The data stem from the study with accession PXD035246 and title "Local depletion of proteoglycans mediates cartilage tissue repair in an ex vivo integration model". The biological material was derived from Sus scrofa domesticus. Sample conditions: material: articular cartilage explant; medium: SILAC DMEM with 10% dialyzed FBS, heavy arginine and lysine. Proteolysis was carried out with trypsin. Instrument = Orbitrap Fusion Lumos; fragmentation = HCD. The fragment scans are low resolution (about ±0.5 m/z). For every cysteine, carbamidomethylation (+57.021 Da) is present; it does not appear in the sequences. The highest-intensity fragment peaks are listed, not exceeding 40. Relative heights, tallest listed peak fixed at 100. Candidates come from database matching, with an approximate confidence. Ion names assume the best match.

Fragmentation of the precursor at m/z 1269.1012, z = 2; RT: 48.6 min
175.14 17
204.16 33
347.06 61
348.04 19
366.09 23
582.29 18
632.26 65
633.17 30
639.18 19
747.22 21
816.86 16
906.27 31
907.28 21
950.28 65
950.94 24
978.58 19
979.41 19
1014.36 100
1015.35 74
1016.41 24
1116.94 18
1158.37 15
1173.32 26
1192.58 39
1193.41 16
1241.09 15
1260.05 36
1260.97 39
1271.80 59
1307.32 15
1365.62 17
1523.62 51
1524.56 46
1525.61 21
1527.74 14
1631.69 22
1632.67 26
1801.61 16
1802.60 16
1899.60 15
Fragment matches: 175.14 = y1 +R; 347.06 = y3 +GD; 632.26 = y6 +GID; 747.22 = y7 +D; 1014.36 = y10 +PGI; 1631.69 = y17; 816.86 = y17++; 1801.61 = y19 +P(ox)G; 950.28 = y20++ +P; 978.58 = y21++ +G; 582.29 = b6; 639.18 = b7 +G; 906.27 = b10 +PP(ox)G; 1173.32 = b13 +PP(ox)G; 1523.62 = b17; 1260.05 = prec-H2O++; 1260.97 = prec-NH3++; 633.17 = y6 iso1; 907.28 = b10 iso1; 1015.35 = y10 iso1; 1524.56 = b17 iso1; 1632.67 = y17 iso1; 1802.60 = y19 iso1
Peptide call: GPP(ox)GEQGPP(ox)GPP(ox)GPPGVPGIDGIDGDR
Probability: 0.25
Could also be: GPP(ox)GEQGPP(ox)GPPGPP(ox)GVPGIDGIDGDR (0.10); something unlisted (0.65)
The fragments leave the site open.
Measured neutral mass: 2536.188 Da